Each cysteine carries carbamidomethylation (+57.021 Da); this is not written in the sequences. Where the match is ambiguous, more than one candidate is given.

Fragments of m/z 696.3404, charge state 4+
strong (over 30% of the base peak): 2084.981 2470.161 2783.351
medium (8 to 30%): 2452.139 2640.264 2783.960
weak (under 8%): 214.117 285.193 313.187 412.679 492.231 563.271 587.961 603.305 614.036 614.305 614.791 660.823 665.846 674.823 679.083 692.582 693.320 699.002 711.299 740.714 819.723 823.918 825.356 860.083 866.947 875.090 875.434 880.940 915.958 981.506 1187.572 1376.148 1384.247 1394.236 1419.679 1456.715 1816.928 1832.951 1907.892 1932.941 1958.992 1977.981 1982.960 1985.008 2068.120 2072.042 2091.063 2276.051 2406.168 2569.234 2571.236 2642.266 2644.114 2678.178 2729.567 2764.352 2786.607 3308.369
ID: AAAVPVEFK(+86.04)EHHLSEVQNM(+15.99)ASEEK [very weak, 35%]; or something else [moderate, 65%]
Identified fragments:
y20: 2470.161
y22: 2640.264
y20-H2O: 2452.139
b4: 313.187
y20-CH4SO: 2406.168
y5: 563.271
y21: 2569.234
b17: 1958.992
a4: 285.193
b16++: 915.958
b3: 214.117
y7++: 412.679
y22++++: 660.823
y4: 492.231

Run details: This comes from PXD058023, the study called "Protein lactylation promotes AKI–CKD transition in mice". The material is from Mus musculus. Conditions of this sample: material: kidney. Protease for the digest: trypsin. Measurements were performed with timsTOF Pro as the instrument. Processing: isotope clusters collapsed and converted to charge 1; other peaks left as measured.